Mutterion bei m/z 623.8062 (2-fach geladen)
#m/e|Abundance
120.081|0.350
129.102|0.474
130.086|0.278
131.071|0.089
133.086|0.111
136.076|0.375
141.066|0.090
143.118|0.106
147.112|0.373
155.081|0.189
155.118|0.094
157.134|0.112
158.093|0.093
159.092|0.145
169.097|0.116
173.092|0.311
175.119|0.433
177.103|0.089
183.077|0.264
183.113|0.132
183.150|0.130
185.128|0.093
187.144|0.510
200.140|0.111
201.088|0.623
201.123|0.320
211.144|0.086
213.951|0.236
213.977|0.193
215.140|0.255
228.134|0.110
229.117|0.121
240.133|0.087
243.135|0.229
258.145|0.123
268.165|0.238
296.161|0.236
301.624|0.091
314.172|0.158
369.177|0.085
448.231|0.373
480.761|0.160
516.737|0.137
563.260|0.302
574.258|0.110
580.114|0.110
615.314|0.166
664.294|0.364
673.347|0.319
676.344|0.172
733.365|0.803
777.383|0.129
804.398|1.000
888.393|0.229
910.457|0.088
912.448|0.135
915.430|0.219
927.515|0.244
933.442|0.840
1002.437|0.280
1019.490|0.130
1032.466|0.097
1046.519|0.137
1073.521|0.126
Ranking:
  EAIEAGIDSWR, probability 99%
Modified residues: none; Elemental formula: C54H83N15O19; Theoretical neutral mass: 1245.5990 Da; Matched intensity: 48%; Bonds covered: 8 of 10; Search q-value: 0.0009
Fragment assignments: 175.119 -> y1; 448.231 -> y3; 563.260 -> y4; 676.344 -> y5; 733.365 -> y6; 804.398 -> y7; 933.442 -> y8; 1046.519 -> y9; 201.088 -> b2; 314.172 -> b3; 158.093 -> y1-NH3; 915.430 -> y8-H2O; 183.077 -> b2-H2O; 296.161 -> b3-H2O; 173.092 -> a2; 157.134 -> int AI-CO; 185.128 -> int AI; 201.123 -> int ID-CO; 215.140 -> int IE-CO; 229.117 -> int ID; 243.135 -> int IE; 159.092 -> imm(W)

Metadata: The digest was prepared with trypsin. MS instrument: Q Exactive HF | fragmentation: HCD.